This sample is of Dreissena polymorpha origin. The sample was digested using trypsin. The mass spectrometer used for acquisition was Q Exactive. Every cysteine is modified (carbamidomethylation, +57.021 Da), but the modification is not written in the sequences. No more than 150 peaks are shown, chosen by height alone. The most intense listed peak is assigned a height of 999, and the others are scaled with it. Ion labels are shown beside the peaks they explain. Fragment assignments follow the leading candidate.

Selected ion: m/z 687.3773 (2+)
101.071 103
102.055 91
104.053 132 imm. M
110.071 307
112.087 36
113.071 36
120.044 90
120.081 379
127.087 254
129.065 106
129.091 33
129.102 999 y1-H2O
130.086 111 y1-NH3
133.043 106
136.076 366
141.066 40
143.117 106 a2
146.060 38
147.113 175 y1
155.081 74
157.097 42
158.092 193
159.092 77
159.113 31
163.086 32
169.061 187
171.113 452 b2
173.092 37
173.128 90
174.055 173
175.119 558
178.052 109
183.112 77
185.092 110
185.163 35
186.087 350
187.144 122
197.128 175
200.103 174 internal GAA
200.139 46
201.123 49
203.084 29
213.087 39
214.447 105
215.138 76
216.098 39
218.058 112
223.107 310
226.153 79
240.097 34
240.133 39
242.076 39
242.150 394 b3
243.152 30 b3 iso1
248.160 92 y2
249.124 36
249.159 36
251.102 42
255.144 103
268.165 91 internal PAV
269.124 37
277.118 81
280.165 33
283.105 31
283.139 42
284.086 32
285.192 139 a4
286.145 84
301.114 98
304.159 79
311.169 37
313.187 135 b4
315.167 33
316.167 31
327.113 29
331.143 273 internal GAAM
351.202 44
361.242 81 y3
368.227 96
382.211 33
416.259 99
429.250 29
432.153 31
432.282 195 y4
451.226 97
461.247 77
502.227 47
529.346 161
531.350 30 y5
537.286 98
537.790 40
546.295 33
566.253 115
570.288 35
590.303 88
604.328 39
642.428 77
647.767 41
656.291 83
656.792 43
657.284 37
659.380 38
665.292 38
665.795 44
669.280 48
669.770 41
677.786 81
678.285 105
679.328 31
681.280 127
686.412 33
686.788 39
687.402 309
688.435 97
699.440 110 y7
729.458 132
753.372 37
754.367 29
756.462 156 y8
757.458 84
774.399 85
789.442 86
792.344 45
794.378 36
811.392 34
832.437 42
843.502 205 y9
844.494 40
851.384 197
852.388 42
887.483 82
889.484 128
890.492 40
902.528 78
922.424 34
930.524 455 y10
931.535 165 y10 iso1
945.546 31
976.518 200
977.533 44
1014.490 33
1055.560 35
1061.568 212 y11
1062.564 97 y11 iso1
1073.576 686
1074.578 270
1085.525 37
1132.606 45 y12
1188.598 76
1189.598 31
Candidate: IGAAMSSGPAVALTK
Confidence in the match: high
Taxon: Dreissena polymorpha
Stretches of unproven order: I1-G2, P9-A10